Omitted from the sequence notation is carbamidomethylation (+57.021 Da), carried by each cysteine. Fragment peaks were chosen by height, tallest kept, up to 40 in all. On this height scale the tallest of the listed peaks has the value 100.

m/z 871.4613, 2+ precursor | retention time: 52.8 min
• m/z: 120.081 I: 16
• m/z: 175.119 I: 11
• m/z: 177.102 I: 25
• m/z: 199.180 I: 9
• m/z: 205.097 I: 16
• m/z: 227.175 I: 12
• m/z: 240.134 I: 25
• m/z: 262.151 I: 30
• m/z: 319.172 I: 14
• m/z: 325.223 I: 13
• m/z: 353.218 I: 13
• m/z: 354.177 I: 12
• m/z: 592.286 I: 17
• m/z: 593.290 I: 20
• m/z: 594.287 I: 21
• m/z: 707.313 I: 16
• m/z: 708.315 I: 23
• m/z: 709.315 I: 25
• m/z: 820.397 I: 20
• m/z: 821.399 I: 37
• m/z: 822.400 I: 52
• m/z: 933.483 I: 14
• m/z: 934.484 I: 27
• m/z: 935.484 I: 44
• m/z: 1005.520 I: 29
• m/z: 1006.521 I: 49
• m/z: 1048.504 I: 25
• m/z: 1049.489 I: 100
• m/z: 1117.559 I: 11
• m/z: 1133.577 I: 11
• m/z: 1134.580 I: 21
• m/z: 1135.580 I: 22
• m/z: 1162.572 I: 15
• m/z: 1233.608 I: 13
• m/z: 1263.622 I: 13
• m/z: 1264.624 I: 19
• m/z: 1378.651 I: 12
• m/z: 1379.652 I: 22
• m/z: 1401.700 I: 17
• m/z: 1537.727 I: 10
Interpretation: ILNPAAIPEGQ(deam)FIDSR
Confidence in the match: tentative
Lower-ranked matches: none found
Measured neutral mass: 1740.908 Da
Peaks accounted for:
  175.119 y1+
  262.151 y2+
  1049.489 y9+
  1162.572 y10+
  1233.608 y11+
  1401.700 y13+
  227.175 b2+
  199.180 a2+
  240.134 internal PAA
  353.218 internal PAAI
  354.177 internal NPAA
  120.081 immonium F

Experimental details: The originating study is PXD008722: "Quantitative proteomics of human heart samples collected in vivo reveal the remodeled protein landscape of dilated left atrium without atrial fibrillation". The biological material was derived from Homo sapiens. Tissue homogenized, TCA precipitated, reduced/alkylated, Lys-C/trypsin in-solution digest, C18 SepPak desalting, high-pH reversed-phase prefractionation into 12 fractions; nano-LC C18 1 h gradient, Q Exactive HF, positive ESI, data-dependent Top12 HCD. The sample: material: right atrium biopsy; clinical group: mitral valve regurgitation; fraction: 10. The protease used was trypsin. The peptide ions were fragmented by HCD.